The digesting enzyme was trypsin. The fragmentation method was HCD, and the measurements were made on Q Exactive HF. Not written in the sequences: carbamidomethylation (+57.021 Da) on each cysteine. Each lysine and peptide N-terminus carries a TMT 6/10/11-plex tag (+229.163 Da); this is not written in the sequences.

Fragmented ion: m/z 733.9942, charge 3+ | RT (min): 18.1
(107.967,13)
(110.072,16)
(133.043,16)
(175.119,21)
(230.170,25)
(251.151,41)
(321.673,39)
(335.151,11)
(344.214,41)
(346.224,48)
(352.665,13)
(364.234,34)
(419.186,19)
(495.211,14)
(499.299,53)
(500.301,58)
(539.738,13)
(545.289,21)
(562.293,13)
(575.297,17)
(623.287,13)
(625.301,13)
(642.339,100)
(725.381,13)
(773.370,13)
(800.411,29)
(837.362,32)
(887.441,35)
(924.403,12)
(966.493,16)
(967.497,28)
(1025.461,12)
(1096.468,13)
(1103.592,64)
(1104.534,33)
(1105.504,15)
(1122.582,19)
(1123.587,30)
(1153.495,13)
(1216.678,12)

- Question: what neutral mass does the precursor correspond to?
  Result 2198.961 Da; calc: (m/z − 1.00728) × 3.

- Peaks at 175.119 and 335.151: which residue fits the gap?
  Observed difference: 160.032. Matching residue: cysteine (C) with carbamidomethylation. Residue mass: 160.031.

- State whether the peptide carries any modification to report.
  Affirmative: oxidation on M5.

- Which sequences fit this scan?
  GNSSM(ox)DSTAGCSGTPPICR
Probability: 99%
Other candidates: none

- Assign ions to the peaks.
  y1: 175.119
y2: 335.151
y4: 545.289
y5: 642.339
y5^2: 321.673
y7: 800.411
y8: 887.441
b4: 575.297
b6: 837.362
b7: 924.403
b8: 1025.461
b9: 1096.468
b10: 1153.495
y5-17: 625.301
y6-18: 725.381
imm(C(cam)): 133.043
intact tag: 230.170

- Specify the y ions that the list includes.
  y1, y2, y4, y5, y7 and y8.

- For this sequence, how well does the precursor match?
  The error is +2.3 ppm relative to the theoretical m/z of 733.9925.

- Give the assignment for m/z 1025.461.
  The m/z 1025.461 peak is b8, meaning the first 8 residues (GNSSMDST), charge 1+.